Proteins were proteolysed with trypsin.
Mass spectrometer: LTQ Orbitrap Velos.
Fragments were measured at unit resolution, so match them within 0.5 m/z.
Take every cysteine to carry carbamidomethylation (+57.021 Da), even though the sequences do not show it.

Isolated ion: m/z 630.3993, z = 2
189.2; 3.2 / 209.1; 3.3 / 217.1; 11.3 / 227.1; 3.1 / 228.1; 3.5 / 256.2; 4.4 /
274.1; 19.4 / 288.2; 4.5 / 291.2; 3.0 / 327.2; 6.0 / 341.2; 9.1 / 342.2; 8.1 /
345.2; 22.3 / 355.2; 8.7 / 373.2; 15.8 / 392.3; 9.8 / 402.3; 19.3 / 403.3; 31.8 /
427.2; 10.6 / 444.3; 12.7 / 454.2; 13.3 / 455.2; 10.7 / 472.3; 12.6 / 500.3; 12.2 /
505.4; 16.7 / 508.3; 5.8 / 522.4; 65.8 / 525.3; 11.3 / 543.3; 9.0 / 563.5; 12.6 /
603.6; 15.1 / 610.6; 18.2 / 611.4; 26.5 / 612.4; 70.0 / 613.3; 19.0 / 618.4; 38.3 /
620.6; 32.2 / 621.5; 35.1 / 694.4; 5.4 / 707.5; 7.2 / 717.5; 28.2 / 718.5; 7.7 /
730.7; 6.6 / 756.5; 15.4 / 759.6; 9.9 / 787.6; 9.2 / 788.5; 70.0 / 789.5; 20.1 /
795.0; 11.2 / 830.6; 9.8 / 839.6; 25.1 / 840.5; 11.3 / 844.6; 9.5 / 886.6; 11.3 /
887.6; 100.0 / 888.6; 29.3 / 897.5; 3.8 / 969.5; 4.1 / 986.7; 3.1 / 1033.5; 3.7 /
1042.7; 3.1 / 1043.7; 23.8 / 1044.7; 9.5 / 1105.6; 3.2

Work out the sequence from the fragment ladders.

For precursor m/z 630.3993 and charge 2+: neutral mass 1258.784 Da.

y ladder (C-terminus first), start = water + proton (19.018):
y? 291.2: +272.2 = unidentified residues
y? 392.3: +101.1 = T
y? 505.4: +113.1 = L/I
y? 618.4: +113.0 = L/I
y? 717.5: +99.1 = V
y? 788.5: +71.0 = A
y? 887.6: +99.1 = V
y? 986.7: +99.1 = V
y? 1043.7: +57.0 = G
Remainder from the last y ion to MH+: 216.1 = a gap that could be D + T, or E + S

b series | from N-terminus | start H+ (1.007):
b2 217.1: +216.1 = a gap that could be D + T, or E + S
b3 274.1: +57.0 = G
b4 373.2: +99.1 = V
b5 472.3: +99.1 = V
b6 543.3: +71.0 = A
b? 969.5: +426.2 = unidentified residues
b? 1105.6: +136.1 = unidentified residues
From the last b ion up to MH+ less water: 136.2 = unidentified residues

These singly charged ions give only part of the sequence: (216.1 Da)GVVAVLLT(136.1 Da)(136.2 Da). I and L are not distinguished.

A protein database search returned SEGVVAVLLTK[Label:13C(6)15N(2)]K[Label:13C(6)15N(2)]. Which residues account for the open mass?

SE weighs 216.075, for the gap of 216.1.
K[Label:13C(6)15N(2)] weighs 136.109, for the gap of 136.1.
K[Label:13C(6)15N(2)] weighs 136.109, for the gap of 136.2.
Whole peptide: calculated 1258.783 Da, measured 1258.784.

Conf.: almost certain
Identified fragments: y8 887.6, y7 788.5, y10²⁺ 522.4, y5 618.4, precursor-H2O²⁺ 621.5, y8 isotope 888.6, y6 717.5, y10 1043.7, a4 345.2, y7 isotope 789.5, b3 274.1, y4 505.4, b4 373.2, b5-H2O 454.2, y8²⁺ or a5 444.3, b5 472.3, b6-H2O 525.3, b2 217.1, y3 392.3, y10 isotope 1044.7, b6 543.3, b4-H2O 355.2, y6 isotope 718.5, b3-H2O 256.2, b10 969.5, a2 189.2, b11 1105.6, y9 986.7, y2 291.2